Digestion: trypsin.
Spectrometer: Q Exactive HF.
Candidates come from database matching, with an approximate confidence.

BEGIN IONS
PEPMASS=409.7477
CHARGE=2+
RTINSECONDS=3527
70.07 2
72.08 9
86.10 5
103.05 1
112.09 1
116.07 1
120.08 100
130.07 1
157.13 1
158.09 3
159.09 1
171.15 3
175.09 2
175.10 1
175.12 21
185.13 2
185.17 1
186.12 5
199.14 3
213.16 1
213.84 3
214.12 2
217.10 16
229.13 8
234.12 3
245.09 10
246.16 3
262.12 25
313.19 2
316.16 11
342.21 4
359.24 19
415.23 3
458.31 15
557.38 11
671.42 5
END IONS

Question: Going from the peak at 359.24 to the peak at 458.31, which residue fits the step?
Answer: The observed gap, 99.07, agrees with the residue mass of valine (V), 99.07.

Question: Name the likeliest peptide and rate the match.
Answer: FNVVLAR
P(correct): 90%
Not ruled out: FNVVIAR (10%)

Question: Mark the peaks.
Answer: 72.08 = Imm-V; 86.10 = Imm-L/I; 112.09 = Imm-R-NH3; 120.08 = Imm-F; 157.13 = internal LA-CO; 158.09 = y1-NH3+; 171.15 = internal VV-CO; 175.12 = y1+; 185.13 = internal LA; 185.17 = internal VL-CO; 186.12 = internal NV-CO; 199.14 = internal VV; 213.16 = internal VL; 214.12 = internal NV; 229.13 = y2-NH3+; 234.12 = a2+; 245.09 = b2-NH3+; 246.16 = y2+; 262.12 = b2+; 313.19 = internal NVV; 342.21 = y3-NH3+; 359.24 = y3+; 458.31 = y4+; 557.38 = y5+; 671.42 = y6+

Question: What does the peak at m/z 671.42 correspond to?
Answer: The signal at m/z 671.42 corresponds to y6+, namely the last 6 residues (NVVLAR), charge 1+.

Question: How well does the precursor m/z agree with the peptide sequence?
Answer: We calculate m/z 409.7478, so the error is -0.2 ppm.

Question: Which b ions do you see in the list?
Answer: b2.

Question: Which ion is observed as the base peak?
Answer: m/z 120.08 is assigned as Imm-F, that is, the immonium ion of phenylalanine.